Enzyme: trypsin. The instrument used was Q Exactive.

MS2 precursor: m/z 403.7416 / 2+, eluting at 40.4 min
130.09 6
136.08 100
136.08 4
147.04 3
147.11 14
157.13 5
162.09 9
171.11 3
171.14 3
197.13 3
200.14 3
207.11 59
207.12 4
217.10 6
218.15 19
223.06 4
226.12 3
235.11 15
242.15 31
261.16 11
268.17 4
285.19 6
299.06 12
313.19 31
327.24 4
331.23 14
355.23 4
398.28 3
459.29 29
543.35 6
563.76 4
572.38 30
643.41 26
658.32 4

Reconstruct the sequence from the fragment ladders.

Since the precursor at m/z 403.7416 has charge 2+, its neutral mass is 805.469 Da.

y ladder from the C-terminus, baseline water + proton = 19.018:
y1 147.11: +128.09 = K
y2 218.15: +71.04 = A
y3 331.23: +113.08 = L/I
y(n) 459.29: +128.06 = a gap consistent with Q, or A + G
y(n) 572.38: +113.09 = L/I
y(n) 643.41: +71.03 = A
Between the last y ion and the whole peptide (MH+): 163.07 = Y

Combined: YAL[128.06]LAK. These steps give only the mass of each gap. L is written for L/I.

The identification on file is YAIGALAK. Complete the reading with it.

- GA: calculated 128.059, observed 128.06
Its calculated mass is 805.470 Da, and the precursor gives 805.469.

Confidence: confident, 99%
Interpreted peaks:
- 130.09: y1-NH3
- 136.08: Imm-Y
- 147.11: y1
- 171.11: int. IG
- 200.14: y2-H2O
- 207.11: a2
- 217.10: b2-H2O
- 218.15: y2
- 235.11: b2
- 242.15: int. AIG
- 313.19: int. AIGA
- 331.23: y3
- 355.23: int. IGAL
- 459.29: y5
- 572.38: y6
- 643.41: y7